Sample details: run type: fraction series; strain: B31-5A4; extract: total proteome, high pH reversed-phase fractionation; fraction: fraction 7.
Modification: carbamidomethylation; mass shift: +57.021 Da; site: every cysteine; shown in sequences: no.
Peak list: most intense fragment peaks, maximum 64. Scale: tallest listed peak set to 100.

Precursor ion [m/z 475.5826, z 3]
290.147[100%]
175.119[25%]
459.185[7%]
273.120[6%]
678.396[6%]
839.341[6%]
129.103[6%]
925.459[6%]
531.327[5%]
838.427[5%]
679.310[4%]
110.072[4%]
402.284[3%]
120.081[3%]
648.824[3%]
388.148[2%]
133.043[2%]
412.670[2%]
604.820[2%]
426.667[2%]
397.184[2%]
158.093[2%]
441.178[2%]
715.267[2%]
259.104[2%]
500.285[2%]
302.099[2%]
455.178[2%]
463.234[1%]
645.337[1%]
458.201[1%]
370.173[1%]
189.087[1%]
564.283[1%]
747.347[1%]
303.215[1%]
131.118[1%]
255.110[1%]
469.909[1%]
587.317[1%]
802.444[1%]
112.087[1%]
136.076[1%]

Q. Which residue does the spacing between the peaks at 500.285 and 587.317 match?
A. The separation is 87.032, consistent with serine (S) at residue mass 87.032.

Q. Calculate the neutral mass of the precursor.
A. Result 1423.726 Da; calc: (m/z − 1.00728) × 3.

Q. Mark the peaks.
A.
- y1, 175.119
- y2, 303.215
- y3, 402.284
- y4, 531.327
- y5, 678.396
- y6, 838.427
- y7, 925.459
- y7(2+), 463.234
- y11(2+), 648.824
- b5, 500.285
- b6, 587.317
- b7, 747.347
- y1-NH3, 158.093
- b4-NH3, 370.173
- precursor-NH3(3+), 469.909
- int(SGN), 259.104
- R-NH3 immonium, 112.087
- F immonium, 120.081
- C(cam) immonium, 133.043

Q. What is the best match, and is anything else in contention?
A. KSGNLSCFEVKR, probability 0.99

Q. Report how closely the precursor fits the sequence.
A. Expected m/z 475.5820; deviation +1.3 ppm.

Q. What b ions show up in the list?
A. b5, b6 and b7.